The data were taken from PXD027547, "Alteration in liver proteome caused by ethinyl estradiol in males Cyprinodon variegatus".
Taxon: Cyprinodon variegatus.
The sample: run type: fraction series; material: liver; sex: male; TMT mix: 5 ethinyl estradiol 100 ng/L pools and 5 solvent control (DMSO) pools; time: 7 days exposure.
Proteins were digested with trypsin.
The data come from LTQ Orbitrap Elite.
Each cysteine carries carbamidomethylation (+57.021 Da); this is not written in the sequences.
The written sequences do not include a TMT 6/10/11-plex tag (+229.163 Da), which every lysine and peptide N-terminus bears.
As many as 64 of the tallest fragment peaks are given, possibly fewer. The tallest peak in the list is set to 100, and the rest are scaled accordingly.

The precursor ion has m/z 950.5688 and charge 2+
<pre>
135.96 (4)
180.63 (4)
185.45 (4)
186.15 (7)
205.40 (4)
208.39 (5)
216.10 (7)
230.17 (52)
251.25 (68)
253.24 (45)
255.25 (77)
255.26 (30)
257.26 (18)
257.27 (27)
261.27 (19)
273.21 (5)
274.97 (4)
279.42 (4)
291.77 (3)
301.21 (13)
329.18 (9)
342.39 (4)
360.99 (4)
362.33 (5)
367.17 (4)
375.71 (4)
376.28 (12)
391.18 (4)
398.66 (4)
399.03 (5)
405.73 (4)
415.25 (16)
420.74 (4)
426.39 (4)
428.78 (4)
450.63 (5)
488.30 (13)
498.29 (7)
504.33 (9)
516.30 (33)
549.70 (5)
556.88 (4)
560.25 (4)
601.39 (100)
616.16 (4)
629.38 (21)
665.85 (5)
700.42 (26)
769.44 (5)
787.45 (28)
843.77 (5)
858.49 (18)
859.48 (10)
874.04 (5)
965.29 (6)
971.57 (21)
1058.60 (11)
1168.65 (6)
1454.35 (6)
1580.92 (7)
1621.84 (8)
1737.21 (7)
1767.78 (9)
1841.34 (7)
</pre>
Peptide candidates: {"ANTIASALSQIPQK": "confident, 99%"}
Formula: C78[13C]8H148N20[15N]2O25 | Mass error: +1.9 ppm | Share of listed intensity explained: 46% | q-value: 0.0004 | Protein: UDP-glucuronosyltransferase (A0A3Q2E862) | Position in protein: 284-297 | Organism: Cyprinodon variegatus | Stretches of unproven order: Q10-I11
Assignments: 230.17 [intact tag]; 273.21 [a1]; 301.21 [b1]; 329.18 [internal NTI]; 376.28 [y1]; 415.25 [b2]; 488.30 [a3]; 498.29 [b3-H2O]; 504.33 [y2]; 516.30 [b3]; 601.39 [y3]; 629.38 [b4]; 700.42 [b5]; 769.44 [b6-H2O]; 787.45 [b6]; 858.49 [b7]; 971.57 [b8]; 1058.60 [b9]; 1168.65 [b10-H2O]